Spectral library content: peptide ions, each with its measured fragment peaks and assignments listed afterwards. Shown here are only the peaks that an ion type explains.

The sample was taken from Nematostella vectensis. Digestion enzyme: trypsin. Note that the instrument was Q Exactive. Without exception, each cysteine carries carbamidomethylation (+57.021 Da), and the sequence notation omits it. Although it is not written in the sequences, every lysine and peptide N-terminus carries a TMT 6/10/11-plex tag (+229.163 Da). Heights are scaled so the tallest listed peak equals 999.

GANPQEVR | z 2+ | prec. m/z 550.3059
102.055 98 immonium E
112.087 83 immonium R-17
157.108 42 y1-18
158.092 188 y1-17
175.118 851 y1
230.169 525 cleaved tag
257.160 131 y2-17
274.186 947 y2
330.233 82 a2
355.160 136 internal PQE
358.227 183 b2
444.276 98 a3
454.228 48 internal PQEV
472.270 999 b3
569.321 48 b4
611.312 89 y5-17
628.339 197 y5
669.386 98 a5
697.380 284 b5
725.356 54 y6-17
742.380 64 y6
798.428 201 a6
809.394 58 b6-17
813.419 72 y7
826.422 668 b6
Estimated confidence: 0.99

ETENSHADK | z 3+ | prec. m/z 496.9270
102.055 17 immonium E
110.071 999 immonium H
181.108 15 internal HA-28
197.102 33 internal SH-28
209.102 31 internal HA
225.097 26 internal SH
230.169 157 cleaved tag
331.216 15 a1
359.211 39 b1
376.274 219 y1
393.717 15 y5^2+
460.258 36 b2
491.300 204 y2
562.337 363 y3
589.300 123 b3
675.347 29 a4
699.395 136 y4
703.342 179 b4
762.379 99 a5
772.363 81 b5-18
790.374 227 b5
909.422 22 b6-18
927.432 52 b6
1113.492 26 b8
Estimated confidence: 0.99